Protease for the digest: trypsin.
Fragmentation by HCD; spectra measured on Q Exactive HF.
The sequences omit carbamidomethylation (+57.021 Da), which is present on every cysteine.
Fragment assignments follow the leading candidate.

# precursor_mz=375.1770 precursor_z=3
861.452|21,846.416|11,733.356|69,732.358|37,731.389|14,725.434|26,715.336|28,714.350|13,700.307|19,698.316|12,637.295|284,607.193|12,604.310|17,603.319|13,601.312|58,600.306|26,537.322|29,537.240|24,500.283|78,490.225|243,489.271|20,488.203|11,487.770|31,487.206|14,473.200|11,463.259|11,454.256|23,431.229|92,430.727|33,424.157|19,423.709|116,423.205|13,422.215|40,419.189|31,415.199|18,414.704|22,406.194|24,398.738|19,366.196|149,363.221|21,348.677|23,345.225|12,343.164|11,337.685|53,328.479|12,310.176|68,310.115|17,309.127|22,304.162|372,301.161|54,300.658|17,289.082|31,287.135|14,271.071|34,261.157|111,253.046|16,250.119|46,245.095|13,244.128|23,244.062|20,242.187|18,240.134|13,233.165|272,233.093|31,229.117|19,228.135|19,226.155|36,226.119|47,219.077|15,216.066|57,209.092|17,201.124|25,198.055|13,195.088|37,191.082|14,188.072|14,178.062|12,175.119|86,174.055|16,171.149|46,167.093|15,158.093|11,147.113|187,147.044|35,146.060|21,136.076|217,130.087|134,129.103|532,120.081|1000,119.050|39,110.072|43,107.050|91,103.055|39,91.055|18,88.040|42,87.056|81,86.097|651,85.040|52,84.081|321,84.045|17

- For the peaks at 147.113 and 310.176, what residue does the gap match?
  The interval measures 163.063 and matches tyrosine (Y), residue mass 163.063.

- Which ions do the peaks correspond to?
  84.081 immonium K-NH3, 86.097 immonium L/I, 87.056 a1, 88.040 immonium D, 110.072 immonium H, 129.103 y1-H2O, 130.087 y1-NH3, 136.076 immonium Y, 147.113 y1, 250.119 a2, 310.115 int(DGH), 310.176 y2, 337.685 y5++, 366.196 y6++, 414.704 y7-H2O++, 415.199 y7-NH3++, 422.215 int(GHNL), 423.709 y7++, 424.157 int(DGHN), 731.389 y6, 846.416 y7

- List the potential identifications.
  NYDGHNLYK
Confidence in the match: secure